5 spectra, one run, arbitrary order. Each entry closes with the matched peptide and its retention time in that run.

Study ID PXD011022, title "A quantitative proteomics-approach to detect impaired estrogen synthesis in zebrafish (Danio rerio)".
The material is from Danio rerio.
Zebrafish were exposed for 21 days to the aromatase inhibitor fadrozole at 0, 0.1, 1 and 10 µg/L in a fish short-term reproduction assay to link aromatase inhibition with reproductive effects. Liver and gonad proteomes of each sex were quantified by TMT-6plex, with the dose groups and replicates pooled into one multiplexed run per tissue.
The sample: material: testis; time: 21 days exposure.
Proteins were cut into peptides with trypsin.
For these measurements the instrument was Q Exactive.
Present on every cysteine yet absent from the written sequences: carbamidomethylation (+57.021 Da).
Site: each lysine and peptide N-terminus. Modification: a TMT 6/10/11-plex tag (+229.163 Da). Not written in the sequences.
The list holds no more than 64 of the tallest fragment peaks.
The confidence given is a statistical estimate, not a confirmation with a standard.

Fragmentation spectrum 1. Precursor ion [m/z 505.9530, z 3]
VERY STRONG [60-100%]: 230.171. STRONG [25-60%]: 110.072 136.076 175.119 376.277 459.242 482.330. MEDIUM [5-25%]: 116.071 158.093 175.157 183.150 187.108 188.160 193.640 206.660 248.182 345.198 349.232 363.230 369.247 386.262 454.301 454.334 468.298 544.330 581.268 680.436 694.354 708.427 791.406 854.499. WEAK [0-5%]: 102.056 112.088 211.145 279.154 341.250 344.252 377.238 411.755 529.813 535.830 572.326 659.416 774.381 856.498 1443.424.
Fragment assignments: 175.12 = y1 +R, 581.27 = y4 +YNE, 694.35 = y5 +L, 791.41 = y6 +P, 193.64 = b1²⁺ +R, 363.23 = b4²⁺ +LPE, 411.76 = b5²⁺ +P, 468.30 = b6²⁺ +L, 158.09 = y1-NH3, 774.38 = y6-NH3, 482.33 = b2-NH3, 708.43 = b4-NH3, 102.06 = Imm-E, 112.09 = Imm-R-NH3, 136.08 = Imm-Y, 230.17 = cleaved tag
Rank 1: RLPEPLYNER (firm)
RT (min): 21.9

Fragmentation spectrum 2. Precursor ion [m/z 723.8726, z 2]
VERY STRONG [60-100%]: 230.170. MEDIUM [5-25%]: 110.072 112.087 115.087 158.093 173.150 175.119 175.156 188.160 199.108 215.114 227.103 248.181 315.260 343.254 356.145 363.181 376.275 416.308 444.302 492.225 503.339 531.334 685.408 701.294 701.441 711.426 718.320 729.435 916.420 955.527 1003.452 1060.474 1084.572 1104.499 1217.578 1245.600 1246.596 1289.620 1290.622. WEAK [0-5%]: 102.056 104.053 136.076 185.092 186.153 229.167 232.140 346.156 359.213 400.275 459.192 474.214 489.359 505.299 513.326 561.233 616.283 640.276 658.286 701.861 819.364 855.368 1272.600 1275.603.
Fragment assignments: 175.12 = y1 +R, 232.14 = y2 +G, 363.18 = y3 +M, 492.23 = y4 +E, 718.32 = y6 +PE, 819.36 = y7 +T, 916.42 = y8 +P, 1003.45 = y9 +S, 1104.50 = y10 +T, 343.25 = b1 +L, 444.30 = b2 +T, 531.33 = b3 +S, 729.44 = b5 +PT, 955.53 = b7 +PE, 1084.57 = b8 +E, 158.09 = y1-NH3, 215.11 = y2-NH3, 346.16 = y3-NH3, 474.21 = y4-H2O, 701.29 = y6-NH3, 513.33 = b3-H2O, 711.43 = b5-H2O, 315.26 = a1, 416.31 = a2, 503.34 = a3, 701.44 = a5, 185.09 = internal-SP, 199.11 = internal-PT, 227.10 = internal-PE, 356.15 = internal-PEE, 102.06 = Imm-E, 104.05 = Imm-M, 112.09 = Imm-R-NH3, 230.17 = cleaved tag
Rank 1: LTSPTPEEMGR (firm)
RT (min): 21.3

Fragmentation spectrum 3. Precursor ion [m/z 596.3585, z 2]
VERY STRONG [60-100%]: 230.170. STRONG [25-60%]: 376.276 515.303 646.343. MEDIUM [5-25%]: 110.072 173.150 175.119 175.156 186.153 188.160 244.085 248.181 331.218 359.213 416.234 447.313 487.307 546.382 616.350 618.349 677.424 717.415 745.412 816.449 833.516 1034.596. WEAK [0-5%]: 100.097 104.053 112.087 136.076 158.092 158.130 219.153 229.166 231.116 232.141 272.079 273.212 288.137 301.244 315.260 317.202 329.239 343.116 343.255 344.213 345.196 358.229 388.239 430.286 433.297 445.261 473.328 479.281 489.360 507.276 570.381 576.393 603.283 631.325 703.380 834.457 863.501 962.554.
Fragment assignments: 376.28 = y1 +K, 447.31 = y2 +A, 546.38 = y3 +V, 677.42 = y4 +M, 833.52 = y6 +GV, 359.21 = b1 +E, 416.23 = b2 +G, 515.30 = b3 +V, 646.34 = b4 +M, 745.41 = b5 +V, 816.45 = b6 +A, 430.29 = y2-NH3, 331.22 = a1, 388.24 = a2, 487.31 = a3, 618.35 = a4, 717.42 = a5, 231.12 = internal-VM, 288.14 = internal-GVM, 104.05 = Imm-M, 230.17 = cleaved tag
Rank 1: EGVMVAK (firm)
RT (min): 21.1

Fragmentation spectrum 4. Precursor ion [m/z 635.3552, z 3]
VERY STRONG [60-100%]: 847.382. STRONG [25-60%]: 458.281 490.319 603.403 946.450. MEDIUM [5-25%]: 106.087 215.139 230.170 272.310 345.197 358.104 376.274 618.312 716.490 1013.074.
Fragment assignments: 376.27 = y1 +K, 490.32 = y2 +N, 603.40 = y3 +L, 716.49 = y4 +L, 345.20 = b1 +D, 458.28 = b2 +I, 618.31 = b3 +C, 847.38 = b5 +ND, 946.45 = b6 +V, 230.17 = cleaved tag
Rank 1: DICNDVLELLNK (firm)
RT (min): 114.9

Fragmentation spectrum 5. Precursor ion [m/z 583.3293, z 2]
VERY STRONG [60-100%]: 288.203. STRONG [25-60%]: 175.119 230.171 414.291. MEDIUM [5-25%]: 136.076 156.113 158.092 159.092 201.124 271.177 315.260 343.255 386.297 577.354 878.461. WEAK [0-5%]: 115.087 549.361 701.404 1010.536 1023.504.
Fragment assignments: 175.12 = y1 +R, 288.20 = y2 +I, 343.26 = b1 +L, 414.29 = b2 +A, 577.35 = b3 +Y, 878.46 = b5 +WD, 158.09 = y1-NH3, 271.18 = y2-NH3, 315.26 = a1, 386.30 = a2, 549.36 = a3, 136.08 = Imm-Y, 159.09 = Imm-W, 230.17 = cleaved tag
Rank 1: LAYWDIR (firm)
RT (min): 64.0